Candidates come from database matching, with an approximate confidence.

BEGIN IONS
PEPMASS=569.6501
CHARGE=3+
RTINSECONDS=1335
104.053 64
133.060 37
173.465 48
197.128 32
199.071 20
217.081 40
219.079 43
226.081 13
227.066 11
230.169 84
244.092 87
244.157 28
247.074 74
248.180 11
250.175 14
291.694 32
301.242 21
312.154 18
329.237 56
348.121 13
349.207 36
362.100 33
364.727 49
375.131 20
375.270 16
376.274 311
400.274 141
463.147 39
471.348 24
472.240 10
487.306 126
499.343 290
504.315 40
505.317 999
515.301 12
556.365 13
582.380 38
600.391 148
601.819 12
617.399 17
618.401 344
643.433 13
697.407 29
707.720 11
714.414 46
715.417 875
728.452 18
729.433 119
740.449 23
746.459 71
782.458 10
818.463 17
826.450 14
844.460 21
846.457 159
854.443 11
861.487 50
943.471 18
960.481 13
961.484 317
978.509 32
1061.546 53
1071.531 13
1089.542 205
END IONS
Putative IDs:
1. (+229.16)-VAVTDMDQIEK(+229.16) | 0.99
Error: -2.4 ppm | Intensity explained: 90% | Cleavages seen: 10 of 10 | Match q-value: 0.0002 | Protein: peptidylprolyl isomerase (CTHT_0030680, G0S447) | Residues: 620-630 | Neutral mass: 1705.928 Da | Order taken from the database: none
Fragment matches: y2 = 505.317, b5 = 715.417, y3 = 618.401, b7 = 961.484, y1 = 376.274, b3 = 499.343, b8 = 1089.542, b6 = 846.457, b4 = 600.391, b2 = 400.274, y2-H2O = 487.306, y4-NH3 = 729.433, internal-DQ = 244.092, cleaved tag = 230.169, internal-DM = 247.074, y4 = 746.459, imm. M = 104.053, b1 = 329.237, a8 = 1061.546, y5 = 861.487, y4-H2O++ = 364.727, internal-DM-CO = 219.079, internal-TD = 217.081, internal-TDMD = 463.147, b4-H2O = 582.380, internal-DMD = 362.100, b5-H2O = 697.407, y2-H2O++ = 244.157, a3 = 471.348, y5-NH3 = 844.460, a1 = 301.242, internal-MDQ = 375.131, internal-TD-H2O = 199.071, y4-H2O = 728.452, b7-H2O = 943.471, a6 = 818.463, internal-TDM = 348.121, b8-H2O = 1071.531

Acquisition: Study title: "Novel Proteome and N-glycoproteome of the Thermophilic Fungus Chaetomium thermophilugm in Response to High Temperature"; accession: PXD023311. The sample under study is from Thermochaetoides thermophila. Sample conditions: strain: CGMCC 3.17990; material: mycelium; medium: CCM medium; time: 3 days growth; temperature: 30, 50 and 55 °C mixed in one TMT set; fraction: 9. Protein digestion was performed with trypsin. Peptides were fragmented with HCD and the spectra were recorded on Q Exactive Plus.